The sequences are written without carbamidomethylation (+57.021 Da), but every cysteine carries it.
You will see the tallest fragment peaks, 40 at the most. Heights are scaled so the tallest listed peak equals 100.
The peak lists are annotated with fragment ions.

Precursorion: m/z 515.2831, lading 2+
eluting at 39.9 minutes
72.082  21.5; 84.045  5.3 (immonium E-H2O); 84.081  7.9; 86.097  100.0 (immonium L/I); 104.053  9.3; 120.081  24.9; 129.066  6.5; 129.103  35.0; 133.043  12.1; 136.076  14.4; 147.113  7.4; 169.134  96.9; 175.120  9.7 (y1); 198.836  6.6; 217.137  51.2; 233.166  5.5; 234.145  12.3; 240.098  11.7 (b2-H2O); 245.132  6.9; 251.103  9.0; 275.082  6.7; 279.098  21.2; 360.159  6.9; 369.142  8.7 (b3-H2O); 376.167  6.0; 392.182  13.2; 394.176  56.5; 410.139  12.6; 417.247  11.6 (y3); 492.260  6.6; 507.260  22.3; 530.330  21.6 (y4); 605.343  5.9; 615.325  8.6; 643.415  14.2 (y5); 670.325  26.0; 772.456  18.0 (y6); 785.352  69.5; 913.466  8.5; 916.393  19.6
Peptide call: EQEILLER
ID confidence: 0.99
Mods: none | Elemental formula: C44H76N12O16 | Calculated mass: 1028.5502 Da | Error: +1.4 ppm | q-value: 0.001 | Protein match: Peptidase M16 (FUT82_13050, A0A0B7GR12) | Stretches of unproven order: E1-Q2, L6-E7
Further peaks fit a co-eluting peptide: LMDYICSK/2 at m/z 515.24, with 147.113 -> y1; 234.145 -> y2; 245.132 -> b2; 360.159 -> b3; 394.176 -> y3; 507.260 -> y4; 670.325 -> y5; 785.352 -> y6; 916.393 -> y7

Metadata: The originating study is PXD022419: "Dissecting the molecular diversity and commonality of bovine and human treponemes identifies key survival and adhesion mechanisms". Sample conditions: organism: Treponema phagedenis; material: cell pellet. Enzyme used for proteolysis: trypsin. What were the spectra measured on? Q Exactive.